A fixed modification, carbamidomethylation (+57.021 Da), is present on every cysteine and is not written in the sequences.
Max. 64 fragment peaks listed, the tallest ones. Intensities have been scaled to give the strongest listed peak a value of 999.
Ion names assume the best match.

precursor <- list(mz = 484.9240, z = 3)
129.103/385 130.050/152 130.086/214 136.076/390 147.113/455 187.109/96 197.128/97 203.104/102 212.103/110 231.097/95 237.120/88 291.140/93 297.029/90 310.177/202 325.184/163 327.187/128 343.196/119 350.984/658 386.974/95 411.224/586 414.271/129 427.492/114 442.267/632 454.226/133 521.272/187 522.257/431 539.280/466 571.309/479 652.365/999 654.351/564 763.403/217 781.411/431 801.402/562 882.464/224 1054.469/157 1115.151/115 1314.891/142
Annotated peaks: 129.103 is y1-H2O | 130.086 is y1-NH3 | 136.076 is immonium Y | 147.113 is y1 | 203.104 is int(ET-CO) | 231.097 is int(ET) | 310.177 is y2 | 325.184 is b3-H2O | 343.196 is b3 | 411.224 is y3 | 414.271 is a4 | 442.267 is b4 | 521.272 is y4-H2O | 522.257 is y4-NH3 | 539.280 is y4 | 571.309 is b5 | 652.365 is y5 | 654.351 is b6-H2O | 763.403 is y6-H2O | 781.411 is y6 | 801.402 is b7 | 882.464 is y7
Best hit: KVDVETELQTYK (0.99)
Theoretical neutral mass: 1451.7508 Da | Taxon: Homo sapiens | Observed mass: 1451.750 Da

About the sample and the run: The sample analysed here came from Homo sapiens. Method used for fragmentation: HCD.